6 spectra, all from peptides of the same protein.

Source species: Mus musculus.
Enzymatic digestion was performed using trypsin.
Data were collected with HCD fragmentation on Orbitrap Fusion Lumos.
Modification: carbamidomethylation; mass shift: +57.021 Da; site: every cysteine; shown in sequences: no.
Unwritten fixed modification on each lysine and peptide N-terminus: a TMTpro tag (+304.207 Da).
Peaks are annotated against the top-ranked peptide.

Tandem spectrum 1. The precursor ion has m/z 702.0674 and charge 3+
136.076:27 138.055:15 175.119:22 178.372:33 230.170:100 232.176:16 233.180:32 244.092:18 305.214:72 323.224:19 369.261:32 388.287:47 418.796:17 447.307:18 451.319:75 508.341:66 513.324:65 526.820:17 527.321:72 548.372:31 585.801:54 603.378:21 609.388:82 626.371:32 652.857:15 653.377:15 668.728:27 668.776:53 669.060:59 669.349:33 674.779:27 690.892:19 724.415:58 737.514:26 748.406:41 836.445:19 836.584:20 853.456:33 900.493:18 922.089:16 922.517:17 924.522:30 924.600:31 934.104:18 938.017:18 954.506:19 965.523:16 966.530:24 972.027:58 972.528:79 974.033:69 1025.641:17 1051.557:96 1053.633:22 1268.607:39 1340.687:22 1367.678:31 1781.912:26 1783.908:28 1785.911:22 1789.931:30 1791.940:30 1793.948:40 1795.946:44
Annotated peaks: 451.319 y1 | 508.341 y2 | 609.388 y3 | 724.415 y4 | 853.456 y5 | 954.506 y6 | 1051.557 y7 | 1268.607 y9 | 1367.678 y10 | 737.514 b1 | 369.261 b1^2 | 836.584 b2 | 418.796 b2^2 | 447.307 b3^2 | 1053.633 b4 | 527.321 b4^2 | 626.371 b6^2 | 690.892 b7^2 | 748.406 b8^2 | 1025.641 a4 | 305.214 whole tag
Match: KVGCPTEDTGK
Confidence in the match: very high, 99%
Other possibilities: none close

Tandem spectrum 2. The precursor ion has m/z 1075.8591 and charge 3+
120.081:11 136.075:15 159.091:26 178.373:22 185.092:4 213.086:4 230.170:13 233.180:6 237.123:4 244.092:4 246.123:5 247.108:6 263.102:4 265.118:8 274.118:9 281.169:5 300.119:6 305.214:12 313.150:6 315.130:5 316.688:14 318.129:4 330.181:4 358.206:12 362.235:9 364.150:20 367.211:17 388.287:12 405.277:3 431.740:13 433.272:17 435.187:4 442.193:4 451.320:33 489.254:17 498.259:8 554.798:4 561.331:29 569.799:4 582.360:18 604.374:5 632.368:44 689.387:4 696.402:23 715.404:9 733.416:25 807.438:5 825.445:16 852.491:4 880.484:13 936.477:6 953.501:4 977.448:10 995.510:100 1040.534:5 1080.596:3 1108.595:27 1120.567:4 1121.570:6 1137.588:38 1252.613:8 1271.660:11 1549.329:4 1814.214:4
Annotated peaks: 451.320 y1 | 582.360 y2 | 696.402 y3 | 825.445 y4 | 953.501 y5 | 1040.534 y6 | 1137.588 y7 | 1252.613 y8 | 362.235 b1 | 433.272 b2 | 561.331 b3 | 632.368 b4 | 733.416 b5 | 880.484 b6 | 995.510 b7 | 1108.595 b8 | 1271.660 b9 | 807.438 y4-H2O | 936.477 y5-NH3 | 1120.567 y7-NH3 | 715.404 b5-H2O | 405.277 a2 | 604.374 a4 | 852.491 a6 | 1080.596 a8 | 185.092 internal PS | 213.086 internal DP | 237.123 internal YT-CO | 244.092 internal QD | 246.123 internal SW-CO | 247.108 internal YT-H2O | 263.102 internal FD | 265.118 internal YT | 274.118 internal SW | 300.119 internal DPS | 313.150 internal PSQ | 315.130 internal AQD | 318.129 internal TES | 364.150 internal TFD | 435.187 internal ATFD | 442.193 internal PSQE | 120.081 Imm-F | 136.075 Imm-Y | 159.091 Imm-W | 305.214 whole tag | 1121.570 y7-NH3+i
Match: GAQATFDIYTESWAQDPSQENMK
Confidence in the match: very high, 99%
Other possibilities: none close

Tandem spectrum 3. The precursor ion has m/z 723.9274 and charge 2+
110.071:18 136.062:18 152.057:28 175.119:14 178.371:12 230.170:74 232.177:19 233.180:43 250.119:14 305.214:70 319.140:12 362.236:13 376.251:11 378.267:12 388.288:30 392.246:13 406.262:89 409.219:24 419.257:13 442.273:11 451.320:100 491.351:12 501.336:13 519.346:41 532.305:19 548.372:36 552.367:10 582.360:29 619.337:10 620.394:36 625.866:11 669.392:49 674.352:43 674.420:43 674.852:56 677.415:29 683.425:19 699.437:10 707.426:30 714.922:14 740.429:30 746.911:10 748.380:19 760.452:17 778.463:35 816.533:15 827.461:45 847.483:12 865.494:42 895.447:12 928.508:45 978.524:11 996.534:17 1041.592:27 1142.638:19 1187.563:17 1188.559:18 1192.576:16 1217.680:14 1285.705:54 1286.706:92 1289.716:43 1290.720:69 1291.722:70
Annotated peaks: 451.320 y1 | 582.360 y2 | 669.392 y3 | 740.429 y4 | 827.461 y5 | 928.508 y6 | 1041.592 y7 | 406.262 b1 | 519.346 b2 | 620.394 b3 | 707.426 b4 | 778.463 b5 | 865.494 b6 | 996.534 b7 | 501.336 b2-H2O | 760.452 b5-H2O | 847.483 b6-H2O | 978.524 b7-H2O | 378.267 a1 | 491.351 a2 | 714.922 parent-H2O^2 | 305.214 whole tag
Match: TITSASMK
Confidence in the match: very high, 99%
Other possibilities: none close
Another precursor seems to contribute: NAEEFTK/2 at m/z 723.91, with 552.367 y2 | 619.337 b3 | 699.437 y3 | 748.380 b4 | 895.447 b5

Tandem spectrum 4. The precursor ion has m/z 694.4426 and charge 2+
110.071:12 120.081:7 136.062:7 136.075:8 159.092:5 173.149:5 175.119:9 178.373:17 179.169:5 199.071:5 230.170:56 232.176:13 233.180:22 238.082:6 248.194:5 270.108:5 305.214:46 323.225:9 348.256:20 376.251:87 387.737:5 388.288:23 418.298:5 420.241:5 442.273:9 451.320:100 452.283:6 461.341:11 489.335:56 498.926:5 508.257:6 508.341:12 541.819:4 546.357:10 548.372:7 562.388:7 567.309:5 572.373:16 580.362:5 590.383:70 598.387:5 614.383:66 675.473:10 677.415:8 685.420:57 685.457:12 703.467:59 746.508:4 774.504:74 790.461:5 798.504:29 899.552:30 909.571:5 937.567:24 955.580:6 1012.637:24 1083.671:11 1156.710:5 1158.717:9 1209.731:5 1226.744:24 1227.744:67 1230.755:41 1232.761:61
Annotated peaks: 451.320 y1 | 614.383 y2 | 685.420 y3 | 798.504 y4 | 899.552 y5 | 1012.637 y6 | 376.251 b1 | 489.335 b2 | 590.383 b3 | 703.467 b4 | 774.504 b5 | 937.567 b6 | 572.373 b3-H2O | 685.457 b4-H2O | 348.256 a1 | 461.341 a2 | 562.388 a3 | 675.473 a4 | 746.508 a5 | 909.571 a6 | 136.075 Imm-Y | 305.214 whole tag
Match: ALTLAYK
Confidence in the match: very high, 99%
Other possibilities: none close

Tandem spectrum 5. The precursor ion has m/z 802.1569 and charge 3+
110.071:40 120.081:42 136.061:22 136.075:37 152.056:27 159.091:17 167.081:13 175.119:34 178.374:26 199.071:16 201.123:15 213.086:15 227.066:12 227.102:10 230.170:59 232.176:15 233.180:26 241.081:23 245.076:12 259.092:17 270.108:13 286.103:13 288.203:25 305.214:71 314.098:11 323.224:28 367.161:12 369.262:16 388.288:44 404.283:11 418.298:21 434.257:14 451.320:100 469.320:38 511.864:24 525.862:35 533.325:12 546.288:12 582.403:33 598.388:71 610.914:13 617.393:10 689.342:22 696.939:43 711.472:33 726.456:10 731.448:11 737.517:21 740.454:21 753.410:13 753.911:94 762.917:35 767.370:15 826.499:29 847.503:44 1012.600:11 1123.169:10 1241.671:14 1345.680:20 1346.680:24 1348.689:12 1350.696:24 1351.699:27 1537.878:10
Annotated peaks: 451.320 y1 | 598.388 y2 | 711.472 y3 | 826.499 y4 | 1012.600 y6 | 1241.671 y9 | 737.517 b1 | 369.262 b1^2 | 469.320 b3^2 | 525.862 b4^2 | 582.403 b5^2 | 610.914 b6^2 | 696.939 b8^2 | 740.454 b9^2 | 847.503 b11^2 | 731.448 b9-H2O^2 | 120.081 Imm-F | 305.214 whole tag
Match: KLSLLGGDSVDIFK
Confidence in the match: very high, 99%
Other possibilities: none close

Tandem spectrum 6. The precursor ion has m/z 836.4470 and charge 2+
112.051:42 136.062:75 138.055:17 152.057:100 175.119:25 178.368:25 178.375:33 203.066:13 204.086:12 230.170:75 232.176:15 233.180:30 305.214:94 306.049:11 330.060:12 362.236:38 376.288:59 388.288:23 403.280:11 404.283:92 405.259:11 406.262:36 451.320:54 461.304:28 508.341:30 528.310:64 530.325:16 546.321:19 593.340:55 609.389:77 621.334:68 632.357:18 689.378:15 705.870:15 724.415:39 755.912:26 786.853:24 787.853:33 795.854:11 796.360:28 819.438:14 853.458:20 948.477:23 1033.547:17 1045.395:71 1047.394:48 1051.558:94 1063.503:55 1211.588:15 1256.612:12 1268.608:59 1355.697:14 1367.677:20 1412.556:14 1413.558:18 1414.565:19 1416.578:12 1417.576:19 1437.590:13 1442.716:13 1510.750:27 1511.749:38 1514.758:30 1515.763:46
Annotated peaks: 451.320 y1 | 508.341 y2 | 609.389 y3 | 724.415 y4 | 853.458 y5 | 1051.558 y7 | 1211.588 y8 | 1268.608 y9 | 404.283 b1 | 461.304 b2 | 621.334 b3 | 819.438 b5 | 948.477 b6 | 1063.503 b7 | 1033.547 y7-H2O | 376.288 a1 | 593.340 a3 | 305.214 whole tag
Match: VGCPTEDTGK
Confidence in the match: very high, 99%
Other possibilities: none close

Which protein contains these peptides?
Bile salt-activated lipase (Cel, Q64285).

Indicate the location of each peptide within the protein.
KLSLLGGDSVDIFK (39-52), KVGCPTEDTGK (263-273), VGCPTEDTGK (264-273), ALTLAYK (285-291), GAQATFDIYTESWAQDPSQENMK (379-401), TITSASMK (524-531).

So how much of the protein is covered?
63 of 599 amino acid residues (11%).